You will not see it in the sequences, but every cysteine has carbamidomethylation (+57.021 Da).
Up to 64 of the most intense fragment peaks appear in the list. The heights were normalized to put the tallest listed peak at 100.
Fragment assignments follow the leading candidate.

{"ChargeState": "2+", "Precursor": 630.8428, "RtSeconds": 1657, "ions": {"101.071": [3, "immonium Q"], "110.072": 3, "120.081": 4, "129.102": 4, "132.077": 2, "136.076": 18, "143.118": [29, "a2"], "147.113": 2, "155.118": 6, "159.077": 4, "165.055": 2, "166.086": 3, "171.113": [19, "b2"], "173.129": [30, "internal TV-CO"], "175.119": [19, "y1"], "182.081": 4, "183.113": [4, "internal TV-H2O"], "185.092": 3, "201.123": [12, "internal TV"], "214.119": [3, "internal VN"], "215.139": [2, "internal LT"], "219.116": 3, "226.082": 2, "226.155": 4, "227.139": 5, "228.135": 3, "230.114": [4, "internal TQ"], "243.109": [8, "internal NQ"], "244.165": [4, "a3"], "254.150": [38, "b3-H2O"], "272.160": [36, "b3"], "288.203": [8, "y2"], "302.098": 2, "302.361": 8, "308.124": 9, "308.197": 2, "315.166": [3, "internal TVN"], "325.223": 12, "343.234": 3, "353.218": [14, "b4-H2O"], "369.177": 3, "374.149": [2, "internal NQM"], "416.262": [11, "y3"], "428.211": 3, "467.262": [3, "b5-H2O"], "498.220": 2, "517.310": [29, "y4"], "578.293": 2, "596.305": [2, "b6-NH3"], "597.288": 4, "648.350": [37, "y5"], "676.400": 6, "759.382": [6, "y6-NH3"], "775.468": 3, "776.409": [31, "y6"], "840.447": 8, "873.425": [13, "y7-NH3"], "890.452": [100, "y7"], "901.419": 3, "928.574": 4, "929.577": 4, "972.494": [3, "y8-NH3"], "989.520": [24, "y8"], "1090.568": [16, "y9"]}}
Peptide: GLTVNQMTQLR
Probability: 99%
Molecular formula: C52H93N17O17S; Calculated monoisotopic mass: 1259.6656 Da

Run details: The sample analysed here came from Legionella pneumophila. Peptides were produced with trypsin as the protease. Mass spectrometer Q Exactive, fragmentation HCD.